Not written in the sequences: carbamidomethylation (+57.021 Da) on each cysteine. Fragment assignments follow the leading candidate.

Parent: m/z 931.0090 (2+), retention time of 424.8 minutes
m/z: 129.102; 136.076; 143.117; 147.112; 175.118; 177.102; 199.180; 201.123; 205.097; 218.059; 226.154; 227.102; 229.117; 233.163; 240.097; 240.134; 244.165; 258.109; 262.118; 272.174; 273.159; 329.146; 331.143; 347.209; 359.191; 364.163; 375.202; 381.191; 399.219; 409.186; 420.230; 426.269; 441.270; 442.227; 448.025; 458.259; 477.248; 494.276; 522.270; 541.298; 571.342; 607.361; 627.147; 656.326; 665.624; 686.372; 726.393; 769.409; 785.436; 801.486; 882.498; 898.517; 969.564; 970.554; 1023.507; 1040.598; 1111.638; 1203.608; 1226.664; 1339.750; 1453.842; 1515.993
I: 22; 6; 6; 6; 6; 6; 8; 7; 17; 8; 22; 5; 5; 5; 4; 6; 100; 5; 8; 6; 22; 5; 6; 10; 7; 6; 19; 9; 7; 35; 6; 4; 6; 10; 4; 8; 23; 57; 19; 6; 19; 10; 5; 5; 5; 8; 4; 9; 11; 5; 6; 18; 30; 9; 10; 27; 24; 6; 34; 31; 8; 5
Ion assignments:
244.165,y2
494.276,a5
409.186,b4
1226.664,y12
1339.750,y13
969.564,y9
1040.598,y10
1111.638,y11
226.154,y2-H2O
129.102,y1-H2O
522.270,b5
375.202,int. GFGI
571.342,y5
898.517,y8
205.097,b2
785.436,y7
381.191,a4
262.118,int. GFG
458.259,y4
686.372,y6
399.219,int. GILD
201.123,int. LD-CO
359.191,y3
147.112,y1
441.270,int. LVDI
177.102,a2
229.117,int. LD
329.146,int. DAAA
258.109,int. DAA
Rank 1: FGFGILDAAALVDIVDPK
ID confidence: secure, 99%
Molecular formula: C88H137N19O25; Mass error: +0.1 ppm; Share of listed intensity explained: 70%; Bond coverage: 15 of 17; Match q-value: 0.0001; Protein match: P/Homo B domain-containing protein (TRIADDRAFT_22925, B3RSJ2); Location: 446-463; Stretches of unproven order: F1-G2, F3-G4

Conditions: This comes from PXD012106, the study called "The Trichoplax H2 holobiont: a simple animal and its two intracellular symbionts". The sample was prepared from Trichoplax sp. H2. Sample details: material: whole animals. The protease used was trypsin. Fragmentation: HCD; instrument: Q Exactive.